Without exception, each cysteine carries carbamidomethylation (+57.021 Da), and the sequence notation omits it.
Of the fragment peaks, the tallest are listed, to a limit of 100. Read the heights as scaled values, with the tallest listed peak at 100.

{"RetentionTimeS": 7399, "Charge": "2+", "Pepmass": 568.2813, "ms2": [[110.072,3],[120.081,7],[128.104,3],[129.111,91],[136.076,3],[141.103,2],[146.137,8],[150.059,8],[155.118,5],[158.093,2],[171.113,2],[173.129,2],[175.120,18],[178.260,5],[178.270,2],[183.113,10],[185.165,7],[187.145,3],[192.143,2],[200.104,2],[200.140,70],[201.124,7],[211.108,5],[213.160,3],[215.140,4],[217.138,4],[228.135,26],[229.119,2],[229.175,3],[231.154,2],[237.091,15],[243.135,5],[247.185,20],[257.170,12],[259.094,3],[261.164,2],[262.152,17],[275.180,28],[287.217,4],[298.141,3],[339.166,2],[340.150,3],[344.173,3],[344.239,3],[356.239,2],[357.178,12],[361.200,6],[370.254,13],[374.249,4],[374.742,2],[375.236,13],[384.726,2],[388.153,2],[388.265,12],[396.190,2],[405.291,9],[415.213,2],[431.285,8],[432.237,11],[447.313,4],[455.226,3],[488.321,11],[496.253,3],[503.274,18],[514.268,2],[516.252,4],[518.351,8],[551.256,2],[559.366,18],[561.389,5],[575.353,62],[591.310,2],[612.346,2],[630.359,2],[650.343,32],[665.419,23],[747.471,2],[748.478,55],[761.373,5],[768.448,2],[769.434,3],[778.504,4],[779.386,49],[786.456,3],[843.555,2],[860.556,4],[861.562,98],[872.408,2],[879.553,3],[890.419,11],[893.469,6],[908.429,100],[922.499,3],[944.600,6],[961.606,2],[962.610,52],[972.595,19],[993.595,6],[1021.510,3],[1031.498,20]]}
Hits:
1. NLEEFAAWR, probability 0.99
Elemental formula: C52H74N14O15
Theoretical neutral mass: 1134.5458 Da
Precursor error: +2.0 ppm
Explained intensity: 32%
Source protein: Hypothetical conserved protein (RHE_PC00045, Q2K191)
Species: Rhizobium etli
Residues the ladder does not order: none
What each peak is:
m/z 120.081: Imm-F
m/z 158.093: y1-NH3
m/z 175.120: y1
m/z 200.140: a2
m/z 211.108: b2-NH3
m/z 228.135: b2
m/z 339.166: b3-H2O
m/z 340.150: b3-NH3
m/z 344.173: y2-NH3
m/z 357.178: b3
m/z 361.200: y2
m/z 415.213: y3-NH3
m/z 432.237: y3
m/z 503.274: y4
m/z 650.343: y5
m/z 761.373: y6-H2O
m/z 779.386: y6
m/z 890.419: y7-H2O
m/z 908.429: y7
m/z 1021.510: y8

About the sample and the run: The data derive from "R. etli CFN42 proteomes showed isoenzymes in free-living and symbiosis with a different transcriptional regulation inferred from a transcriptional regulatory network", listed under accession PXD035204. Sample organism: Rhizobium etli CFN 42. Sample conditions: strain: CFN42; material: free-living cells; setting: free-living culture; time: 6 h growth; medium: minimal medium with ammonium chloride and succinate. Proteins were subjected to digestion with trypsin. Data were collected with HCD fragmentation on LTQ.